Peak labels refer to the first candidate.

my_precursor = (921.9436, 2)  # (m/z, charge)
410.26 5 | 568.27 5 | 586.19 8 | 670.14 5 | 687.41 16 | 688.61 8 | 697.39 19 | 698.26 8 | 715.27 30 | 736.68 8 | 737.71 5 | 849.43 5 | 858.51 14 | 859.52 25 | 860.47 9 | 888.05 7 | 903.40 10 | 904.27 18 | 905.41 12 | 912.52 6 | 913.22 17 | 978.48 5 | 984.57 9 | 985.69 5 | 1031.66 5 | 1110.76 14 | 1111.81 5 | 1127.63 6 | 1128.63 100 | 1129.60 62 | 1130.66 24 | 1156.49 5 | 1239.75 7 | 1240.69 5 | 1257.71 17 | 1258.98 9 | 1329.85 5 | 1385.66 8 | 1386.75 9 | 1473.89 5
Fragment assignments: y6 = 687.41 | y8 +GD = 859.52 | y10 +GD = 1031.66 | y11 +P = 1128.63 | y12 +E = 1257.71 | y14 +GA = 1385.66 | b7 = 586.19 | b8 +E = 715.27 | b11 +PGD = 984.57 | b13 +GD = 1156.49 | y12-H2O = 1239.75 | b7-H2O = 568.27 | b8-H2O = 697.39 | parent-H2O(2+) = 913.22 | y6 iso1 = 688.61 | b8-H2O iso1 = 698.26 | y8 iso1 = 860.47 | b11 iso1 = 985.69 | y11 iso1 = 1129.60 | y14 iso1 = 1386.75
Candidates:
#1 AGLESGAEPGDGDSDTTK(+4)K(+4) | 90%
Molecular formula: C73H111[2H]8N21O34
Calculated mass: 1841.8730 Da
Bond coverage: 6 of 18
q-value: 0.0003
Observed mass: 1841.873 Da
Residues the ladder does not order: A1-S5, G6-A7, G10-D11, G12-D13, S14-K19

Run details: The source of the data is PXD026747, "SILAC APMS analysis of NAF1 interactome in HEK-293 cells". Sampled organism(s): Homo sapiens. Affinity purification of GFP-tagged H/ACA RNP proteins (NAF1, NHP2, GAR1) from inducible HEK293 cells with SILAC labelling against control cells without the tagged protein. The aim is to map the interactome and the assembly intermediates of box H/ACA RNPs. The protease used was trypsin. Measured on LTQ Orbitrap Elite. MS2 resolution: low (0.5 m/z tolerance).